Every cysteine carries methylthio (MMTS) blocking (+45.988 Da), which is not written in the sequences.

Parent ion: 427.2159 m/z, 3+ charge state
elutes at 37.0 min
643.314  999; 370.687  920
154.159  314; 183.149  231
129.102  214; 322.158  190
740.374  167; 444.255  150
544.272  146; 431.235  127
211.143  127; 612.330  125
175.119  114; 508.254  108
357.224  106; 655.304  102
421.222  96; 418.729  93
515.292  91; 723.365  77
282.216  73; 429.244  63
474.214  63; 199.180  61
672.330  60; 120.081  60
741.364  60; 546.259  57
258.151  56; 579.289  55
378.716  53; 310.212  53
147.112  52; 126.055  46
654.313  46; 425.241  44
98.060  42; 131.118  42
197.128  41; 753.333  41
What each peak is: 175.119 is y1, 322.158 is y2, 421.222 is y3, 508.254 is y4, 579.289 is y5, 474.214 is b4, 357.224 is y3-64, 444.255 is y4-64, 515.292 is y5-64
Peptide: TKEDINASVM(+15.99)R, 0.90
Modifications: oxidation on M10
Calculated monoisotopic mass: 1278.6238 Da
Matched intensity: 17%
Cleavages seen: 6 of 10
Protein: Ribosomal RNA-processing protein 12 (RRP12, Q12754)

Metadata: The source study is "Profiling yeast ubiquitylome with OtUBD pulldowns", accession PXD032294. Sample species: Saccharomyces cerevisiae. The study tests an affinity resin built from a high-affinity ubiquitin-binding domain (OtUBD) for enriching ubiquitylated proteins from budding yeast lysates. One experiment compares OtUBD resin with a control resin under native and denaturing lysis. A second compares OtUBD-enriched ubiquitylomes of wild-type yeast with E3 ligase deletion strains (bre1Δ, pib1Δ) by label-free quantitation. Sample conditions: material: whole cell lysate, affinity pulldown eluate; medium: YPD; time: mid-exponential phase. Peptides were produced with trypsin as the protease. MS instrument: Q Exactive.